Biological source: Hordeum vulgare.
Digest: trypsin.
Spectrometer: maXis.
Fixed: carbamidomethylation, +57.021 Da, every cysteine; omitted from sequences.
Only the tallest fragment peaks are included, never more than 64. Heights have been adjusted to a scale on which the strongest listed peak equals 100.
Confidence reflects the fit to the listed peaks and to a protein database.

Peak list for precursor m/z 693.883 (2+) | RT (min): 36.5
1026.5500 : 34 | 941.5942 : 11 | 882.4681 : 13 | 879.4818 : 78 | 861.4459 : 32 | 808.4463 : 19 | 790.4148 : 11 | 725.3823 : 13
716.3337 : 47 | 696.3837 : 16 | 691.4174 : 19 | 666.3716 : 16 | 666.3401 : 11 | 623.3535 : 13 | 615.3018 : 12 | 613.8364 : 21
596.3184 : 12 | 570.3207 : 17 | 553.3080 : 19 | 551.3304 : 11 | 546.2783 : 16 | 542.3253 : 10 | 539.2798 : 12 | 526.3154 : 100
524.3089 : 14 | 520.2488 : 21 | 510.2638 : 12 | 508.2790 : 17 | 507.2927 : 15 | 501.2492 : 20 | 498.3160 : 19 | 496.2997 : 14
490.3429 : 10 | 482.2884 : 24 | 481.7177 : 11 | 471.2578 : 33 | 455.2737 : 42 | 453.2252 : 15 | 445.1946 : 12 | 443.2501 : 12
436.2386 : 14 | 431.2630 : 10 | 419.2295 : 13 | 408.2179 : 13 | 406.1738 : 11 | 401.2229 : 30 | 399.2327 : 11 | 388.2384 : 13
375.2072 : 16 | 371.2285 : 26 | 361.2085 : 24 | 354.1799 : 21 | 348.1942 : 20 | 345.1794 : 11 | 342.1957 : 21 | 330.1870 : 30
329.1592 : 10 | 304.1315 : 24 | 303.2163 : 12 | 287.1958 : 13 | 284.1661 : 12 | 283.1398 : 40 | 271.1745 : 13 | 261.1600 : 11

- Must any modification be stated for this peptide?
  No, none.

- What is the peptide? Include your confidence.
  LANRAPGQAFLSAA [99%]

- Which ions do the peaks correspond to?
  b5 526.3154; b9 879.4818; b4 455.2737; int. PGQ 283.1398; b10 1026.5500; y9 861.4459; y4 361.2085; int. APGQ 354.1799; b12 2+ 613.8364; int. FLS 348.1942; int. PGQAF 501.2492; a5 498.3160; b8 808.4463; y5 508.2790; b11 2+ 570.3207; a3 271.1745; int. AFLS 419.2295